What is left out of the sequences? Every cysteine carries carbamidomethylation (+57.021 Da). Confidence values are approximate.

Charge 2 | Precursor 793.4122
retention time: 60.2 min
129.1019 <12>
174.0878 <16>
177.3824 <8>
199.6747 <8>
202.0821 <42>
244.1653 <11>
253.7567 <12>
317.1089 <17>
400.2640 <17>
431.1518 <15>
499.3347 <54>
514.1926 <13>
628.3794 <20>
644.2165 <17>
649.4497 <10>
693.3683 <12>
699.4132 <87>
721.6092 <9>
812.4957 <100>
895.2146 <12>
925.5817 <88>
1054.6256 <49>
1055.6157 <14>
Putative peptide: NSDNTEIIAEVRPK [very high]
PTMs: none | Elemental formula: C66H112N20O25 | Calculated mass: 1584.8107 Da | Bond coverage: 11 of 13 | Protein's organism: Nematostella vectensis | Neutral mass: 1584.810 Da
Annotation:
129.1019 <12> (y(1)-H2O)
174.0878 <16> (a(2))
177.3824 <8> (?)
199.6747 <8> (?)
202.0821 <42> (b(2))
244.1653 <11> (y(2))
253.7567 <12> (?)
317.1089 <17> (b(3))
400.2640 <17> (y(3))
431.1518 <15> (b(4))
499.3347 <54> (y(4))
514.1926 <13> (b(5)-H2O)
628.3794 <20> (y(5))
644.2165 <17> (b(6)-NH3)
649.4497 <10> (?)
693.3683 <12> (?)
699.4132 <87> (y(6))
721.6092 <9> (?)
812.4957 <100> (y(7))
895.2146 <12> (?)
925.5817 <88> (y(8))
1054.6256 <49> (y(9))
1055.6157 <14> (?)

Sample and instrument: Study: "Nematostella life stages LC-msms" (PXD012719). The biological material was derived from Nematostella vectensis. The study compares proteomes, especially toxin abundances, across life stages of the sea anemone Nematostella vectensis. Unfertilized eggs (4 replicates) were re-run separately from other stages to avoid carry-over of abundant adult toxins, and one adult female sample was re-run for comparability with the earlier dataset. Peptides were generated by digestion with trypsin. Which instrument and fragmentation? Q Exactive and HCD.